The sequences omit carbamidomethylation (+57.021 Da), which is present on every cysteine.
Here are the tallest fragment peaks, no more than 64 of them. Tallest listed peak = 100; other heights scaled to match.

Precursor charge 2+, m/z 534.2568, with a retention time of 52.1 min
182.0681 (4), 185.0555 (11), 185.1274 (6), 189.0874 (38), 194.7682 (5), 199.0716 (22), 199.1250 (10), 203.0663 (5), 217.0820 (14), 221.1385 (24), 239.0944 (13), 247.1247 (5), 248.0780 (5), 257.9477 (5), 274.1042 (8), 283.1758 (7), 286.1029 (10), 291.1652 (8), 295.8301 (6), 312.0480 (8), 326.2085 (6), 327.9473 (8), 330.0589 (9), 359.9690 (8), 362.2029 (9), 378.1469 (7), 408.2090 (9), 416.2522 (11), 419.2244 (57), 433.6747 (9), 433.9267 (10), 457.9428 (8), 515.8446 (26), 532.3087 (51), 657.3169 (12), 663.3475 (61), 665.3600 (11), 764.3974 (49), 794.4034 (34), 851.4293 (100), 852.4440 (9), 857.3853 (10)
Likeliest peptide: N[Deamidated]TSTMIGAGSK
Assignment confidence: high, 99%
Modifications: deamidation on N1
Error: +2.4 ppm
Intensity explained: 58%
Source protein: Serine/threonine-protein kinase PAK 1 (PAK1, Q13153)
Residues: 19-29
Observed mass: 1066.499 Da
Order not fixed by the main ion series: N1-T2, G9-K11
Interpreted peaks: {"a2": 189.0874, "b2-H2O": 199.0716, "b2": 217.0820, "b3-H2O": 286.1029, "y3": 291.1652, "y4": 362.2029, "y5": 419.2244, "y6": 532.3087, "y7": 663.3475, "y8": 764.3974, "y9": 851.4293}

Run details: In terms of species, the sample is from Homo sapiens. Human cell lysate tryptic digest; online SCX (homemade column, salt steps 5–500 mM plus flow-through) to trap to 50 cm EASY-Spray C18 RP UHPLC, or 1D RP gradients 45–600 min; Q Exactive DDA. The sample: run type: fraction series; material: cell lysate tryptic digest; method: 2D SCX-RP UHPLC-MS/MS, long gradients; fraction: SCX 5 mM salt step. Protease used: trypsin. The method of fragmentation was HCD.